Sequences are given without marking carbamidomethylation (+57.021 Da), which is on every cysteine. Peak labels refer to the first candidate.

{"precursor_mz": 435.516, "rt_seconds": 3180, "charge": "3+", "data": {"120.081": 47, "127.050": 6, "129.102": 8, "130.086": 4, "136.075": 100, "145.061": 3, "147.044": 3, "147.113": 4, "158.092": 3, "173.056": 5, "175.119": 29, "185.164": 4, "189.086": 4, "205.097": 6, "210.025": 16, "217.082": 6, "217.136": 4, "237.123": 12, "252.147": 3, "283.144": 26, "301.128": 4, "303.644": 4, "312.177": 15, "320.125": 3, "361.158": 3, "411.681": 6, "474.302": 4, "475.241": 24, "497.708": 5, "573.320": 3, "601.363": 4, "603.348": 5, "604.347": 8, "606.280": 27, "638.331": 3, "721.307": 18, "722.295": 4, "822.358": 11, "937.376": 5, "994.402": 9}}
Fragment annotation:
ion	m/z
y1 +R	175.119
y2 +H	312.177
y3 +Y	475.241
y4 +M	606.280
y4²⁺	303.644
y5 +D	721.307
y5²⁺	361.158
y6 +T	822.358
y6²⁺	411.681
y7 +D	937.376
y8 +G	994.402
y8²⁺	497.708
y1-NH3	158.092
a2	283.144
int. GD-CO	145.061
int. GD	173.056
int. DT-CO	189.086
int. FG	205.097
int. DT	217.082
int. YH	301.128
int. FGD	320.125
imm. F	120.081
imm. Y	136.075
Assignment: YFGDTDMYHR
How sure: very high
Modified residues: none
Calculated mass: 1303.5292 Da
Matched intensity: 79%
Backbone bonds with an ion: 8 of 9
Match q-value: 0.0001
Protein match: DnaJ homolog subfamily B member 12 (DNAJB12, Q9NXW2)
Location: 345-354
Observed mass: 1303.526 Da
Order taken from the database: Y1-F2

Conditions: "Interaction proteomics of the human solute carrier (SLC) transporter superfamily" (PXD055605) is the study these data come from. Sample: Homo sapiens. Conditions of this sample: strain: HEK 293 Jump In T-REx; material: cells; genotype: overexpression of strep-HA-tagged SLC15A3; treatment: doxycycline induction; dose: 1 µg/mL doxycycline; time: 24 h induction; medium: high-glucose DMEM with 10% FBS; extract: StrepTactin affinity purification. Digest: trypsin. Fragmentation was carried out by HCD, with Q Exactive as the instrument.